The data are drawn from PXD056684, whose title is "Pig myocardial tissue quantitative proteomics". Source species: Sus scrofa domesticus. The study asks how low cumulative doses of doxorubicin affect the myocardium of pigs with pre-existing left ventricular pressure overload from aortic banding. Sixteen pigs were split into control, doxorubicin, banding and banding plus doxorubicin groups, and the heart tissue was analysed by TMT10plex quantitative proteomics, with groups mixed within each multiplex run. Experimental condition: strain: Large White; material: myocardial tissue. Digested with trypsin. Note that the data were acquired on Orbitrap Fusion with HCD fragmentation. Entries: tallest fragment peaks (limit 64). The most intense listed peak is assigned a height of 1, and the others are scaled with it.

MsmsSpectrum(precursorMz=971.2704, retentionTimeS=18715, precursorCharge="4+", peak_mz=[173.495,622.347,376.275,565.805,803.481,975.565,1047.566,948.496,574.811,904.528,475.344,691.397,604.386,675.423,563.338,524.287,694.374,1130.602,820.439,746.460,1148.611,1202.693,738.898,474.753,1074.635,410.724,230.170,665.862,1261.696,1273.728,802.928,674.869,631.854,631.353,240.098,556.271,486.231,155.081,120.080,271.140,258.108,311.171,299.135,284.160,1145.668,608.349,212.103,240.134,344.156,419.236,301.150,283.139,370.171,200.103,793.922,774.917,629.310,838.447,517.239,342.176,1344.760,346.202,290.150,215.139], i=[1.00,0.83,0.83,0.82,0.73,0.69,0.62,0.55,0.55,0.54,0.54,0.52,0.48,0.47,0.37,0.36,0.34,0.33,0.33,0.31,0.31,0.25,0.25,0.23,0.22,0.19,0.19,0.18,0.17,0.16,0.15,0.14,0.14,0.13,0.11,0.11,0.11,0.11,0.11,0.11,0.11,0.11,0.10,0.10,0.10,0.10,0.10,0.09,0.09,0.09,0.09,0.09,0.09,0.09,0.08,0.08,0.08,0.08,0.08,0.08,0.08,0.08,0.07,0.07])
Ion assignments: 376.275: y1, 803.481: y6, 975.565: y8, 1047.566: b7, 948.496: b6, 904.528: y7, 475.344: y2, 691.397: b4, 604.386: y3, 675.423: y4, 563.338: b3, 1130.602: b8-H2O, 820.439: b5, 746.460: y5, 1148.611: b8, 1202.693: y11, 1074.635: y9, 230.170: cleaved tag, 1261.696: b9, 1273.728: y12, 240.098: internal-QE-H2O, 120.080: immonium F, 271.140: internal-AAGA, 258.108: internal-QE, 1145.668: y10, 301.150: internal-AAAS, 200.103: internal-GAA, 1344.760: y13, 290.150: internal-AAF, 215.139: internal-TI
Suggested sequence: (tmt)-YGIQEQVTISGAAGAAASVSASAAFAAGAVATGAAEVK(tmt)
Reliability: 99%
PTMs: a TMT 6/10/11-plex tag on the N-terminus and a TMT 6/10/11-plex tag on K38
Precursor mass error: -1.3 ppm
Explained intensity: 57%
Cleavages seen: 20 of 37
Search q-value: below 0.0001
Neutral mass: 3881.052 Da
Order not shown by the fragments: Y1-I3, S10-F25